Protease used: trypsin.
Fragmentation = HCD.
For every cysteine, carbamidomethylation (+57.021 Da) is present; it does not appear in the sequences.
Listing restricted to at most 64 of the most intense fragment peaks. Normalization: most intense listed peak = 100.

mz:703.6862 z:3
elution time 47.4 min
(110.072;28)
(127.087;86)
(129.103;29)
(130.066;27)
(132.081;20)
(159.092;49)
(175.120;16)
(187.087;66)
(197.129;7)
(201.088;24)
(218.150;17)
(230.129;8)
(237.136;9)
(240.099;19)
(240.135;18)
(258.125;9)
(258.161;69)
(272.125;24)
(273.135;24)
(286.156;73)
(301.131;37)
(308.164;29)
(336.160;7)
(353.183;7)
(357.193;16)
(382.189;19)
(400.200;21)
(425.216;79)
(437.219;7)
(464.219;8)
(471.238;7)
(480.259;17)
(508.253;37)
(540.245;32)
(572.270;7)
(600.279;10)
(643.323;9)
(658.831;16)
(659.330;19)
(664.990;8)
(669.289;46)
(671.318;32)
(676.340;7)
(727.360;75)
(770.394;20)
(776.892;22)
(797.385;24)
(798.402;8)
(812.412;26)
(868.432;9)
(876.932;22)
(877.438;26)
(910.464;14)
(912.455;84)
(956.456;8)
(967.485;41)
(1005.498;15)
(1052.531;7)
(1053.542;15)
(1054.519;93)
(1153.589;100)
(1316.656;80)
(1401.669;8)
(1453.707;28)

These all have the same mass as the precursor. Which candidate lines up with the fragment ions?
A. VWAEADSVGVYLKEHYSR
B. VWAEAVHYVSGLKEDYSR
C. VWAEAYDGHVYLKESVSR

VWAEAVHYVSGLKEDYSR, labeled B. Counting the matched b and y ions gives 9 for A, 21 for B and 8 for C.

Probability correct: 99%
Ion assignments: 110.072 is imm(H), 159.092 is imm(W), 175.120 is y1+, 201.088 is int. AE, 230.129 is int. WA-CO, 237.136 is int. VH, 258.125 is int. WA, 258.161 is a2+, 272.125 is int. AEA, 273.135 is int. HY-CO, 286.156 is b2+, 301.131 is int. HY, 357.193 is b3+, 400.200 is int. VHY, 425.216 is y3+, 437.219 is int. EAVH, 471.238 is int. AVHY, 540.245 is y4+, 658.831 is y11++, 659.330 is y11++ isotope, 669.289 is y5+, 727.360 is y12++, 776.892 is y13++, 797.385 is y6+, 812.412 is y14++, 868.432 is y15-NH3++, 876.932 is y15++, 877.438 is y15++ isotope, 910.464 is y7+, 912.455 is y16++, 956.456 is b8+, 967.485 is y8+, 1005.498 is y17++, 1054.519 is y9+, 1153.589 is y10+, 1316.656 is y11+, 1453.707 is y12+